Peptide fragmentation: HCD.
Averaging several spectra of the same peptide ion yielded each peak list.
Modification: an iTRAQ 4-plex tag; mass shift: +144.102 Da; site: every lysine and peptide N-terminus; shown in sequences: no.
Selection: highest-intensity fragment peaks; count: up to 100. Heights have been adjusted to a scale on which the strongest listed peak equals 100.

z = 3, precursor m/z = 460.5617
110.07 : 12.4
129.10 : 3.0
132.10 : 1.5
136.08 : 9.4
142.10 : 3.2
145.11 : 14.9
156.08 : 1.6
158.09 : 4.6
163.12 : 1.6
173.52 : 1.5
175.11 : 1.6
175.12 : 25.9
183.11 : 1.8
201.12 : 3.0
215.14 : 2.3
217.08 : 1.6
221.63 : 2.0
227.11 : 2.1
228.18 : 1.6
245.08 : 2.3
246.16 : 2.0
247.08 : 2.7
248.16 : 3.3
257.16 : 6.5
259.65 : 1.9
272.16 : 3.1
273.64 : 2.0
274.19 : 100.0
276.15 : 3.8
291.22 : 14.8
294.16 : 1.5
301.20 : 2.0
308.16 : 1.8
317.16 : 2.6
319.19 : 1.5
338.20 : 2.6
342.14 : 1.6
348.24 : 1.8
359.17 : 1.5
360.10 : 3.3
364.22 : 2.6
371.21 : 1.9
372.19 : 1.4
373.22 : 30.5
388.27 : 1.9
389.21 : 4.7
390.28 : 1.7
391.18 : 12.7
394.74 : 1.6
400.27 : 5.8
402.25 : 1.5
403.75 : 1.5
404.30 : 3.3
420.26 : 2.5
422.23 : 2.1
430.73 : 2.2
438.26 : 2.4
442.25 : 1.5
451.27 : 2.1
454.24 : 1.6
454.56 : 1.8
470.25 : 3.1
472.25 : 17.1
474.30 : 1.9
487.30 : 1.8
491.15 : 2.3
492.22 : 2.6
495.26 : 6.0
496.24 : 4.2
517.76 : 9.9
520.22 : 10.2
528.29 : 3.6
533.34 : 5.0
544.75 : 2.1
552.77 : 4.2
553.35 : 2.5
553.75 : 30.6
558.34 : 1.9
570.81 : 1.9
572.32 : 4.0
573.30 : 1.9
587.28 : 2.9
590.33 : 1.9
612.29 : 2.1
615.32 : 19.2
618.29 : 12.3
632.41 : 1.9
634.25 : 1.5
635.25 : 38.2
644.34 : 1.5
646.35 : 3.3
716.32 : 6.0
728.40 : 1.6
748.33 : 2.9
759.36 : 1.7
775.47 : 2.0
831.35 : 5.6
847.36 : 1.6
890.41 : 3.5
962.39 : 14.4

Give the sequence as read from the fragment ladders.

Precursor (3+) at m/z 460.5617: neutral mass 1378.663 Da.

The y ions, taken from the C-terminus, build up from water plus a proton (19.018):
y1 175.12: +156.10 = R
y2 274.19: +99.07 = V
y3 389.21: +115.02 = D
The whole peptide (MH+) lies 990.46 above the last y ion, matching an unassigned stretch

b-ion series, N-terminus onward, starting at 1.007 (a proton):
b1 276.15: +275.14 = M with the terminal +144.10
b2 391.18: +115.03 = D
b3 520.22: +129.04 = E
b4 635.25: +115.03 = D
b5 748.33: +113.08 = L/I

Given the precursor mass, the b ion at 748.33 and the y ion at 389.21 break bonds that are 243.14 apart: a gap, perhaps R + S

Combined: MDEDL[gap 243.14]DVR. These steps give only the mass of each gap. I and L are not distinguished.

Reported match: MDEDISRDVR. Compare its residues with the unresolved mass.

The gap of 243.14 is SR, calculated 243.133.
Peptide mass: 1378.663 Da (calculated).

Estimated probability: 99%
Fragment annotation: 145.11 cleaved tag | 158.09 y(1)-NH3+ | 175.12 y(1)+ | 183.11 internal IS-H2O | 201.12 internal IS | 217.08 internal DE-CO | 245.08 internal DE | 248.16 a(1)+ | 257.16 y(2)-NH3+ | 274.19 y(2)+ | 276.15 b(1)+ | 359.17 internal SRD | 360.10 internal DED | 364.22 y(6)-H2O++ | 371.21 y(3)-H2O+ | 372.19 y(3)-NH3+ | 373.22 y(6)++ | 389.21 y(3)+ | 391.18 b(2)+ | 430.73 y(7)++ | 454.56 precursor-H2O+++ | 472.25 internal DISR | 492.22 a(3)+ | 495.26 y(8)++ | 496.24 b(7)++ | 520.22 b(3)+ | 528.29 y(4)-NH3+ | 544.75 b(8)-H2O++ | 552.77 y(9)++ | 553.75 b(8)++ | 615.32 y(5)-NH3+ | 635.25 b(4)+ | 728.40 y(6)-NH3+ | 748.33 b(5)+